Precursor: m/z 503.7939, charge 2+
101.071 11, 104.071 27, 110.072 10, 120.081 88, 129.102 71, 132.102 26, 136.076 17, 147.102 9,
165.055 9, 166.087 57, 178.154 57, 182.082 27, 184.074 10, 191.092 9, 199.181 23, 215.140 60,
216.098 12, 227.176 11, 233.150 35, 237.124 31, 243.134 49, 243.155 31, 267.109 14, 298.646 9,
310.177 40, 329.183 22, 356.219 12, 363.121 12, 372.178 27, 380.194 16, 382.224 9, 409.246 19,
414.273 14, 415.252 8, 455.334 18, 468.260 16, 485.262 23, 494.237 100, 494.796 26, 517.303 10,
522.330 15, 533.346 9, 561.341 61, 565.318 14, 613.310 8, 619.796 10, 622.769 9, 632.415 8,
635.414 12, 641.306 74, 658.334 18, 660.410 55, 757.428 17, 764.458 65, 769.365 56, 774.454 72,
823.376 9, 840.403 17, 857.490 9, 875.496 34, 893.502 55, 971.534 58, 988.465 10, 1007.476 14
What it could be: {"LEELIVKY": "99%"}
Modifications: none | Elemental formula: C48H79N9O14 | Calculated monoisotopic mass: 1005.5746 Da | Mass error: -1.4 ppm | Explained intensity: 25% | Bond coverage: 7 of 7 | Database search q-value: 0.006 | Neutral mass: 1005.573 Da | Residues the ladder does not order: none
Ions assigned:
  764.458 y6
  215.140 a2
  893.502 y7
  243.134 b2
  310.177 y2
  875.496 y7-H2O
  182.082 y1
  372.178 b3
  485.262 b4
  409.246 y3
  136.076 immonium Y
  522.330 y4
  356.219 ELI internal
  635.414 y5

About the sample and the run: Taxon: Homo sapiens. Experimental condition: strain: HCT116; material: colon cancer cells. Data were acquired on peptides that had not been treated with a protease. These spectra were measured on Orbitrap Fusion Lumos.